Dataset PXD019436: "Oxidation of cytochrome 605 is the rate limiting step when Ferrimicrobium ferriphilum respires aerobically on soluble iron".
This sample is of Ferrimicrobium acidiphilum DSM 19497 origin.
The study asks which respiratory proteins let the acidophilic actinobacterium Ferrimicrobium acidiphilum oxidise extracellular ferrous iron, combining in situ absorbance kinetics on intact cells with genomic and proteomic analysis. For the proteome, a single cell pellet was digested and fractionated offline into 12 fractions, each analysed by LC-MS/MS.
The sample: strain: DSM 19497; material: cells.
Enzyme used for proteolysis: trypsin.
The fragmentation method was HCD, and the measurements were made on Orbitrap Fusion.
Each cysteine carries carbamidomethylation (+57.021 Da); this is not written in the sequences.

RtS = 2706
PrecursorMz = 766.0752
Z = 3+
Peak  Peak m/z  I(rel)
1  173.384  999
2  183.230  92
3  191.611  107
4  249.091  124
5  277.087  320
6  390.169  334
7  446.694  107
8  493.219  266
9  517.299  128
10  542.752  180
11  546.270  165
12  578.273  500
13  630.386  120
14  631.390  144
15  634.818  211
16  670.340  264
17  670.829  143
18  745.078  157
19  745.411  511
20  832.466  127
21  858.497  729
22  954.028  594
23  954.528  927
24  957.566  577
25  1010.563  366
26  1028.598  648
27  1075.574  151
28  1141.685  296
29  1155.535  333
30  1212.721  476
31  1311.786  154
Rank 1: M(ox)EITEIDHVAIAVIDLEGAIK
Probability: 99%
Mods: oxidation on M1
Elemental formula: C101H170N24O34S
Monoisotopic mass: 2295.2032 Da
Precursor mass error: +0.2 ppm
Matched intensity: 80%
Cleavages seen: 12 of 20
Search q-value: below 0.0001
Protein's organism: Ferrimicrobium acidiphilum
Neutral mass: 2295.204 Da
Annotation: 517.299 y5, 630.386 y6, 745.411 y7, 858.497 y8, 957.566 y9, 1028.598 y10, 1141.685 y11, 1212.721 y12, 1311.786 y13, 954.028 y18++, 1010.563 y19++, 277.087 b2, 390.169 b3, 493.219 b8++, 542.752 b9++, 1155.535 b10, 578.273 b10++, 634.818 b11++, 670.340 b12++, 1075.574 b20++, 249.091 a2, 954.528 y18++ isotope